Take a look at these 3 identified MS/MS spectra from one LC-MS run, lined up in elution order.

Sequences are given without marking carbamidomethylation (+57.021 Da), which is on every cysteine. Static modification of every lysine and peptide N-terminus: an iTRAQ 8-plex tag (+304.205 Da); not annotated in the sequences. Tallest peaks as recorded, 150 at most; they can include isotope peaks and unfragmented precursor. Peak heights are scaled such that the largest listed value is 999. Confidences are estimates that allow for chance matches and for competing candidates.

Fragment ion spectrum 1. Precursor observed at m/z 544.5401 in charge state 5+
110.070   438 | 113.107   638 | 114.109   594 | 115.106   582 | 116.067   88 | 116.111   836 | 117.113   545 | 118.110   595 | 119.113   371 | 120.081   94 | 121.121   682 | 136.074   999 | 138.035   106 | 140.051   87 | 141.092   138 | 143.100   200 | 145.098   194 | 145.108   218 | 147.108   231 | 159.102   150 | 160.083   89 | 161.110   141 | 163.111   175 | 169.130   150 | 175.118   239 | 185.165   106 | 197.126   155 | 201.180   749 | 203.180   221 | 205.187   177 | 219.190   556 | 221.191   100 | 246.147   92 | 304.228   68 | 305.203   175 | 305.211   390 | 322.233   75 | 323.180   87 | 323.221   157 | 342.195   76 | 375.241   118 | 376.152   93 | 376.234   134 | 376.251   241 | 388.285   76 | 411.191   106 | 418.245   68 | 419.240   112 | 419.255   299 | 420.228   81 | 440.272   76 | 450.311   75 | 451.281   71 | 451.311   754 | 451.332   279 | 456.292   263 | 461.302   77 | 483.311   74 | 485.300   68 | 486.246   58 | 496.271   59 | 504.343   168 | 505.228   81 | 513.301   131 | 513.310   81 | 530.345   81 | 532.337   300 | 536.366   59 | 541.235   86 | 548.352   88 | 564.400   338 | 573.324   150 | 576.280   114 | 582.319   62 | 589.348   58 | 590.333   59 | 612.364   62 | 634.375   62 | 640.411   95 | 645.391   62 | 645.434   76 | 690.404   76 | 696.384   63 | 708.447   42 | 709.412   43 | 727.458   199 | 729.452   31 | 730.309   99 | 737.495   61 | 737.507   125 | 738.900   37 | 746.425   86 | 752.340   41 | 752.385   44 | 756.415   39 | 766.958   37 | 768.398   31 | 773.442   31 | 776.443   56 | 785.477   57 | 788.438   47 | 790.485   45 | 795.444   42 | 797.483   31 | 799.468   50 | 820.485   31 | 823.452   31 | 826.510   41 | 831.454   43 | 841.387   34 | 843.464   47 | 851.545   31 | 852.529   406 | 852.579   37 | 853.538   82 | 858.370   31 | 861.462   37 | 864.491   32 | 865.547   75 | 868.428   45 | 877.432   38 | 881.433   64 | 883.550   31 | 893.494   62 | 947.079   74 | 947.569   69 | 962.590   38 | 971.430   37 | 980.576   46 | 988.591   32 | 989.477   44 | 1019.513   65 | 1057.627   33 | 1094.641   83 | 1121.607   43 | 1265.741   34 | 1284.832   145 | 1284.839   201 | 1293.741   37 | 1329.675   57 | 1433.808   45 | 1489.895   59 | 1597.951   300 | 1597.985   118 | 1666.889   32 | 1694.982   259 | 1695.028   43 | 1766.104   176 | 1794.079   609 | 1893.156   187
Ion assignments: 451.311 (y1 +K), 564.400 (y2 +L), 727.458 (y3 +Y), 737.507 (b1 +K), 852.529 (b2 +D), 1284.839 (b3 +K), 461.302 (b4+++ +P), 1597.951 (b6 +SE), 799.468 (b6++), 1695.028 (b7 +P), 1794.079 (b8 +V), 1893.156 (b9 +V), 947.079 (b9++), 709.412 (y10-NH3++), 790.485 (b6-H2O++), 136.074 (Imm-Y), 305.211 (whole tag), 113.107 (reporter), 114.109 (reporter), 115.106 (reporter), 116.111 (reporter), 117.113 (reporter), 118.110 (reporter), 119.113 (reporter), 121.121 (reporter), 853.538 (b2 M+1)
Assignment: KDKPSEPVVVYLK (99%)
Calculated mass: 2717.6766 Da
Explained intensity: 43%
Stretches of unproven order: S5-E6

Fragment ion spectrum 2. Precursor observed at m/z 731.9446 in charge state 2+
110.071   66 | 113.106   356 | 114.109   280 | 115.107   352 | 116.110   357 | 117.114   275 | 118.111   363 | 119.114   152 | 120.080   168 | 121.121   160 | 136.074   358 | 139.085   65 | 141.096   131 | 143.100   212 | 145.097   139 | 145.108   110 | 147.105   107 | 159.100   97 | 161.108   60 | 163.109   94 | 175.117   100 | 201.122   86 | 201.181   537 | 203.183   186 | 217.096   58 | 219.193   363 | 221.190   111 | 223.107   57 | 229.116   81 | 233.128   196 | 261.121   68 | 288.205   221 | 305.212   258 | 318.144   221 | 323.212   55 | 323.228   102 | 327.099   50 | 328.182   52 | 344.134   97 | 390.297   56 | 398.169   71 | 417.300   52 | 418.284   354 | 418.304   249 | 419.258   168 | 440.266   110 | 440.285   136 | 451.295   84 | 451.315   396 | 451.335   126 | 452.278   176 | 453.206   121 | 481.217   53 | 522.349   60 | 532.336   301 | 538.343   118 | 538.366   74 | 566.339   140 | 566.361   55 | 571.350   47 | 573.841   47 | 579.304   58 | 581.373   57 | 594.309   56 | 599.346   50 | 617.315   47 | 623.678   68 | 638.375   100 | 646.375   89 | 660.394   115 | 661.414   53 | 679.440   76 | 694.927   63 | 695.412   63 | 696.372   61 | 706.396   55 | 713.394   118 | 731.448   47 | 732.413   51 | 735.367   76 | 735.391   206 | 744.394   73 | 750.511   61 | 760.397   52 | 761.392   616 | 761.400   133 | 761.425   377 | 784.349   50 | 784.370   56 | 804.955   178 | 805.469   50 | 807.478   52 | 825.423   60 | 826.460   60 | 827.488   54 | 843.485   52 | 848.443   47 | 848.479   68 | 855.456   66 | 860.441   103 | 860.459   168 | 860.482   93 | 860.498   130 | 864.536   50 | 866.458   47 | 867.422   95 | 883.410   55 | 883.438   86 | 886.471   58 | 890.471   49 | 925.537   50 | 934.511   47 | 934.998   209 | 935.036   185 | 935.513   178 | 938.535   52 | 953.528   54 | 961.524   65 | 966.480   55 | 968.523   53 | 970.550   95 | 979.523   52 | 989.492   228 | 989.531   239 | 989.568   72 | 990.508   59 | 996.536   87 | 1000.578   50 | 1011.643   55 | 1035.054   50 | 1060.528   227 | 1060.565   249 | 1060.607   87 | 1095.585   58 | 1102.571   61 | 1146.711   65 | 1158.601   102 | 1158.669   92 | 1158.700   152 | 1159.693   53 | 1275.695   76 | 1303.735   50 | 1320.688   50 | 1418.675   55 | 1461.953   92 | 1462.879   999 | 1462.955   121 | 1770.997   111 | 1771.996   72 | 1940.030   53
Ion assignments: 451.315 (y1 +K), 538.343 (y2 +S), 750.511 (y4 +LV), 864.536 (y5 +N), 452.278 (b1 +F), 599.346 (b2 +F), 713.394 (b3 +N), 826.460 (b4 +L), 925.537 (b5 +V), 696.372 (b3-NH3), 571.350 (a2), 1462.879 (parent), 305.212 (whole tag), 113.106 (reporter), 114.109 (reporter), 115.107 (reporter), 116.110 (reporter), 117.114 (reporter), 118.111 (reporter), 119.114 (reporter), 121.121 (reporter)
Assignment: FFNLVSK (90%)
Calculated mass: 1461.8805 Da
Explained intensity: 25%
Stretches of unproven order: none

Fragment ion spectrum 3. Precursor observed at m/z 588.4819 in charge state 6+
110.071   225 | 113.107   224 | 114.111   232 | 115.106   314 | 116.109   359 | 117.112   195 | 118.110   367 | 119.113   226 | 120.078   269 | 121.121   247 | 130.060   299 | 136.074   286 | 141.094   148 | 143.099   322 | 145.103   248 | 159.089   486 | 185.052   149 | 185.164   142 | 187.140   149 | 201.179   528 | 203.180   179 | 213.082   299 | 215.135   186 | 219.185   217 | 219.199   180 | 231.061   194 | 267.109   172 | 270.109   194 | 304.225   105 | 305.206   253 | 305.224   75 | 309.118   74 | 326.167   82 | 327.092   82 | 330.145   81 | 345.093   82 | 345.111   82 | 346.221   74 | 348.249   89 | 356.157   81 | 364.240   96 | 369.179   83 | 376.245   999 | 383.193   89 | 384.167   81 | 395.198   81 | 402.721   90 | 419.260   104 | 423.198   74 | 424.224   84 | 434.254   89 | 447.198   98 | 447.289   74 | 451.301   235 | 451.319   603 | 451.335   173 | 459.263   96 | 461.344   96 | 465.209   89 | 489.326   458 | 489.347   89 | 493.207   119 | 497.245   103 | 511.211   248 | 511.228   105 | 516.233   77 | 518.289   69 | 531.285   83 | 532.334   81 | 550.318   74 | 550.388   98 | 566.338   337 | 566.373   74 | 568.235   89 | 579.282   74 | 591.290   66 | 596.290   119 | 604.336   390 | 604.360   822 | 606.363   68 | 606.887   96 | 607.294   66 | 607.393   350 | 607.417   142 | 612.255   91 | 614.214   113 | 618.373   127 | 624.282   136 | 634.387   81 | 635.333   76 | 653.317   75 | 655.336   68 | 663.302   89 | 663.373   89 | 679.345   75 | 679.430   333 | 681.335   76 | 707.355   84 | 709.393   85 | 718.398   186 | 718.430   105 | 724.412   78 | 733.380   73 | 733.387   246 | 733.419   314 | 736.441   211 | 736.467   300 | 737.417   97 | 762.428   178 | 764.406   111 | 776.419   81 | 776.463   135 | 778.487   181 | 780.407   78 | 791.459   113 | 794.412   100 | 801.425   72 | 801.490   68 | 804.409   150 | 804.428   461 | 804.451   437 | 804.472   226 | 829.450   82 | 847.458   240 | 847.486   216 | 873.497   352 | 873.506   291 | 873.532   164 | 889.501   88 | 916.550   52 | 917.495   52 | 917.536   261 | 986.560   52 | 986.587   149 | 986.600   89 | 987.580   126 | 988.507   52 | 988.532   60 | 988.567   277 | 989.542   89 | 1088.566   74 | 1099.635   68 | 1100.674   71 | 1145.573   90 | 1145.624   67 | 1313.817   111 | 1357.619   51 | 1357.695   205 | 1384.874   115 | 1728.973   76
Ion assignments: 451.319 (y1 +K), 550.388 (y2 +V), 607.417 (y3 +G), 736.441 (y4 +E), 873.506 (y5 +H), 986.600 (y6 +I), 606.887 (y8++ +LL), 1313.817 (y9 +T), 1728.973 (y14), 376.245 (b1 +A), 489.326 (b2 +L), 604.360 (b3 +D), 847.458 (b5 +WG), 1088.566 (b8 +PSG), 1145.573 (b9 +G), 1357.695 (b11 +PD), 718.430 (y4-H2O), 829.450 (b5-H2O), 348.249 (a1), 461.344 (a2), 270.109 (int. GPD), 383.193 (int. GPDL), 423.198 (int. HEGV), 511.211 (int. PSGGPD), 110.071 (Imm-H), 159.089 (Imm-W), 113.107 (reporter), 114.111 (reporter), 115.106 (reporter), 116.109 (reporter), 117.112 (reporter), 118.110 (reporter), 119.113 (reporter), 121.121 (reporter)
Assignment: ALDWGPSGGPDLIVDDGGDATLLIHEGVK (99%)
Calculated mass: 3524.8612 Da
Explained intensity: 34%
Stretches of unproven order: W4-G5, P6-G8, P10-D11, L12-D15, D16-A20

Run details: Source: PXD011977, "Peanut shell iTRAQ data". Sample: Arachis hypogaea. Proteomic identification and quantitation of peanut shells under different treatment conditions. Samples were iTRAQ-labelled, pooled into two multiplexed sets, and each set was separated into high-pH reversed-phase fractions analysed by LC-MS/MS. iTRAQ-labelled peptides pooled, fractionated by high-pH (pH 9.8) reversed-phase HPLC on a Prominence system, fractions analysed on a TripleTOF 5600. The proteins were cleaved with trypsin. Tandem mass spectra were obtained on TripleTOF 5600.